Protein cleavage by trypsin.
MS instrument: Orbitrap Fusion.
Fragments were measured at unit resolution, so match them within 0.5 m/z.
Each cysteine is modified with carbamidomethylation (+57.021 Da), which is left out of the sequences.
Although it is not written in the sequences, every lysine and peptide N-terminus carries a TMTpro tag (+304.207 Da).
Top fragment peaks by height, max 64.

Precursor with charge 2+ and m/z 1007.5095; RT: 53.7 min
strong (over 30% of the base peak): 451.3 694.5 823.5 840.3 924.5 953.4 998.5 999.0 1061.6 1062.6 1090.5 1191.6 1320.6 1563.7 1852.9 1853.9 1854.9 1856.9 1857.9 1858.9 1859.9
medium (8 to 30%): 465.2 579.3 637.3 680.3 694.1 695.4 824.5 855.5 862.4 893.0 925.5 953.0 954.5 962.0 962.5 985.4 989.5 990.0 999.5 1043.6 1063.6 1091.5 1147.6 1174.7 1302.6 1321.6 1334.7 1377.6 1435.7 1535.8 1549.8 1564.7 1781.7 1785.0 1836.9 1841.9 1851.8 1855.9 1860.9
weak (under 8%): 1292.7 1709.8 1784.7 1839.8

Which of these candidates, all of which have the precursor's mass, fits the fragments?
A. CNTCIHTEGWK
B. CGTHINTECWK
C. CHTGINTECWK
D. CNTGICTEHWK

Select A (CNTCIHTEGWK). Matched b and y ions stand at 20 for A, 6 for B, 6 for C and 10 for D.

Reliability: high, 99%
Fragment matches: 451.3 -> y1, 465.2 -> b1, 579.3 -> b2, 637.3 -> y2, 680.3 -> b3, 694.5 -> y3, 695.4 -> y3 iso1, 823.5 -> y4, 824.5 -> y4 iso1, 840.3 -> b4, 924.5 -> y5, 925.5 -> y5 iso1, 953.4 -> b5, 954.5 -> b5 iso1, 998.5 -> precursor-H2O^2+, 1043.6 -> y6-H2O, 1061.6 -> y6, 1062.6 -> y6 iso1, 1090.5 -> b6, 1091.5 -> b6 iso1, 1174.7 -> y7, 1191.6 -> b7, 1292.7 -> a8, 1302.6 -> b8-H2O, 1320.6 -> b8, 1321.6 -> b8 iso1, 1334.7 -> y8, 1377.6 -> b9, 1435.7 -> y9, 1549.8 -> y10, 1563.7 -> b10, 1564.7 -> b10 iso1